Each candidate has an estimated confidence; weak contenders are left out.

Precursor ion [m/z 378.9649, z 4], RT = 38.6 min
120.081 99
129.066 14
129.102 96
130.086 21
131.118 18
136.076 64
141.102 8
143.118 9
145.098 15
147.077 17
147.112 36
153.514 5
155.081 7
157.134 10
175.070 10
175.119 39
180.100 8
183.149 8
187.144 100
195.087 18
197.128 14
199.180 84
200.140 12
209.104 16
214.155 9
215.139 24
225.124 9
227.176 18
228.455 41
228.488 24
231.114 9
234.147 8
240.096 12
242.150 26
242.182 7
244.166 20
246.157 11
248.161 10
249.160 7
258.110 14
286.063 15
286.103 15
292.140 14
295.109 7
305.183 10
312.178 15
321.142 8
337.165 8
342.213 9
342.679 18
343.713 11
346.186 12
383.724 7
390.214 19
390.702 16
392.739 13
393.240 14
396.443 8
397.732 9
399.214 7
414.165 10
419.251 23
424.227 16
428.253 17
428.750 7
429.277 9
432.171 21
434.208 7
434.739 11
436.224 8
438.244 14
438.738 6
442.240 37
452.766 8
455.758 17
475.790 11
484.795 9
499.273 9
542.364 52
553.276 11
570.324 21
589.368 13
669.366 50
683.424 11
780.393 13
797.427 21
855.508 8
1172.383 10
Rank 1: SSEQILATLKGHTK 98%
Elemental formula: C65H113N19O22
Matched intensity: 24%
Backbone bonds with an ion: 9 of 13
Protein: Pre-mRNA-processing factor 19 (PRPF19, Q9UMS4)
Residues: 252-265
Observed mass: 1511.830 Da
Residues whose order the peaks leave open: E3-Q4, L9-K10, G11-H12
Annotated peaks:
y1-H2O 129.102
y1-NH3 130.086
a2 147.077
y1 147.112
b2 175.070
y2 248.161
b3-H2O 286.103
y6^2+ 342.213
y7^2+ 392.739
y7^2+ M+1 393.240
b4-H2O 414.165
y8-H2O^2+ 419.251
y4-H2O 424.227
y8^2+ 428.253
b4 432.171
y4 442.240
y9-H2O^2+ 475.790
y9^2+ 484.795
y6 683.424
y8 855.508

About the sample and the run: The sample was prepared from Homo sapiens. The sample: strain: HEK-293T; material: nuclear extract; extract: mNeonGreen-Trap immunoprecipitation. Protease: trypsin. Instrument: Orbitrap Exploris 480, HCD.